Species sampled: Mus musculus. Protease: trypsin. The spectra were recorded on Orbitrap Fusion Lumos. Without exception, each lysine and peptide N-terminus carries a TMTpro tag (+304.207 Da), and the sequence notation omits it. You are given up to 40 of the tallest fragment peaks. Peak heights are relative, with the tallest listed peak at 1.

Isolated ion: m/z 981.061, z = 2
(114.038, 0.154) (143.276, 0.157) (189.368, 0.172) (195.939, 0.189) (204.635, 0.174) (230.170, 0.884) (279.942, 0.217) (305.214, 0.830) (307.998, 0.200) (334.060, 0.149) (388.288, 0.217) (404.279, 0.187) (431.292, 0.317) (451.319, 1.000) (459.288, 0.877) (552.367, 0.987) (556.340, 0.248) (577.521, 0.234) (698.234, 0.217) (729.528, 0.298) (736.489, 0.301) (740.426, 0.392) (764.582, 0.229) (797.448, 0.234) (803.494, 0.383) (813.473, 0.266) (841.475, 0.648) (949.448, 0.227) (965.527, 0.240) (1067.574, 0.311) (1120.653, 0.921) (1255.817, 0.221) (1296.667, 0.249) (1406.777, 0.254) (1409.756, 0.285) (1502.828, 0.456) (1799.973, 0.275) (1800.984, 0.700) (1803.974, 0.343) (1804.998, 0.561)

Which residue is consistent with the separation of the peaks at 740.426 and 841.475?
Gap 101.049: threonine (T), residue mass 101.048.

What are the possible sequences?
PGPPSTPEASAITK [99%]

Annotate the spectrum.
305.214 [intact tag]; 431.292 [a2]; 451.319 [y1]; 459.288 [b2]; 552.367 [y2]; 556.340 [b3]; 736.489 [y4]; 740.426 [b5]; 813.473 [a6]; 841.475 [b6]; 1067.574 [b8]; 1120.653 [y8]; 1296.667 [b11]; 1409.756 [b12]; 1502.828 [y12]

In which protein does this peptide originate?
Titin (Ttn, A2ASS6), residues 26691 to 26704.